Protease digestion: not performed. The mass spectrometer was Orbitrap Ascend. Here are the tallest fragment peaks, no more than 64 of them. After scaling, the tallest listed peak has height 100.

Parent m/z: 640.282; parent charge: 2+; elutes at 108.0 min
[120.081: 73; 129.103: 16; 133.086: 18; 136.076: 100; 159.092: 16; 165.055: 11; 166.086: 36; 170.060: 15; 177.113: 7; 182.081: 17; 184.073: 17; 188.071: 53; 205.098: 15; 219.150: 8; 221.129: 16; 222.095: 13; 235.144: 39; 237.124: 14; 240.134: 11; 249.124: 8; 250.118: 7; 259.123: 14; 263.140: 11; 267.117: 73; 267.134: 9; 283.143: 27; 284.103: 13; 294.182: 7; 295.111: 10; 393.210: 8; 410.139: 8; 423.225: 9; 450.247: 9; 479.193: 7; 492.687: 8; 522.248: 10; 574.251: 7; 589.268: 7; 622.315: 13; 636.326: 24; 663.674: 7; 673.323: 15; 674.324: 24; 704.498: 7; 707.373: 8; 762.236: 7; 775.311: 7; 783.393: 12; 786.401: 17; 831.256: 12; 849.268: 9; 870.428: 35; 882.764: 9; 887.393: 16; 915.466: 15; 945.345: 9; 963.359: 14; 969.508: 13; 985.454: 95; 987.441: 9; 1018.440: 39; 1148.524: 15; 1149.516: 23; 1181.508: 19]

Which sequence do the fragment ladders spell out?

Taking the precursor at m/z 640.282 with its charge of 2+, we get a neutral mass of 1278.549 Da.

y ladder, read from the C-terminal end, beginning with water plus a proton (19.018):
y1 166.086: +147.068 = F
y3 450.247: +284.161 = a gap, perhaps Q + R
y4 636.326: +186.079 = W
y5 783.393: +147.067 = F
y6 870.428: +87.035 = S
y7 985.454: +115.026 = D
y8 1148.524: +163.070 = Y
Difference between MH+ and the last y ion: 131.03 = M

b ladder, starting at 1.007 for a proton, read from the N-terminus:
b2 295.111: +294.104 = a gap, perhaps F + M(+15.99), or M + Y
b3 410.139: +115.028 = D

That gives MYDSFW(284.161 Da)F; these steps do not settle the rest.

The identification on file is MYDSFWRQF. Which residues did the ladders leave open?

284.161 = RQ (calculated 284.160)
Calculated mass 1278.549 Da; observed 1278.549 Da.

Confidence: firm
Fragment matches:
120.081: F immonium
136.076: Y immonium
159.092: W immonium
166.086: y1
267.117: a2
295.111: b2
410.139: b3
450.247: y3
636.326: y4
783.393: y5
870.428: y6
985.454: y7
1148.524: y8